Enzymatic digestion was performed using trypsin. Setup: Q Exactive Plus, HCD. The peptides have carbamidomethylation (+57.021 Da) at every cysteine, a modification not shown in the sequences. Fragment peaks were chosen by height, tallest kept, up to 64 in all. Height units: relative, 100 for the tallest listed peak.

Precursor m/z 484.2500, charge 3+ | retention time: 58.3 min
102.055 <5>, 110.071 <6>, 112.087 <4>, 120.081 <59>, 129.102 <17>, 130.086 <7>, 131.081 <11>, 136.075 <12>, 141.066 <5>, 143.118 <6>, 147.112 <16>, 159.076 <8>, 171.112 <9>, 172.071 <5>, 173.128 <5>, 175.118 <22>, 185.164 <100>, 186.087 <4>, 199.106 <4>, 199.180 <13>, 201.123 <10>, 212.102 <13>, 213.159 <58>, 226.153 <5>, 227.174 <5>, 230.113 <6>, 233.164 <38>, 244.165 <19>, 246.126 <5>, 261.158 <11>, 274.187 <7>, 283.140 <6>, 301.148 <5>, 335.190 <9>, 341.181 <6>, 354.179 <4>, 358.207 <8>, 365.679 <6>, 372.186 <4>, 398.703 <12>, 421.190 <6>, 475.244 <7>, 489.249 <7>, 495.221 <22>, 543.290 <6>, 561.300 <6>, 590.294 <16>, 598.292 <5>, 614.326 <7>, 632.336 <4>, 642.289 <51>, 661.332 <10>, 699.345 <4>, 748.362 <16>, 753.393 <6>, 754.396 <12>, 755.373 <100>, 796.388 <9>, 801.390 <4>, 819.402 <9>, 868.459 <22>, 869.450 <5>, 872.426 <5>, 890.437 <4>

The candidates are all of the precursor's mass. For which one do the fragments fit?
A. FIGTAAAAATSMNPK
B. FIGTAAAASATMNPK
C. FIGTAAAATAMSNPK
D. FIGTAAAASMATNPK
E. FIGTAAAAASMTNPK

Answer: B
b and y ions matched to peaks: 10 for A, 12 for B, 9 for C, 10 for D and 10 for E.

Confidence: almost certain
Assignments: 120.081 Imm-F | 129.102 y1-H2O | 130.086 y1-NH3 | 147.112 y1 | 212.102 int(GTA-H2O) | 226.153 y2-H2O | 230.113 int(GTA) | 233.164 a2 | 244.165 y2 | 261.158 b2 | 301.148 int(GTAA) | 341.181 y3-NH3 | 358.207 y3 | 365.679 y7-H2O 2+ | 489.249 y4 | 543.290 b6-H2O | 561.300 b6 | 590.294 y5 | 614.326 b7-H2O | 632.336 b7 | 661.332 y6 | 748.362 y7 | 801.390 y8-H2O | 819.402 y8 | 872.426 y9-H2O | 890.437 y9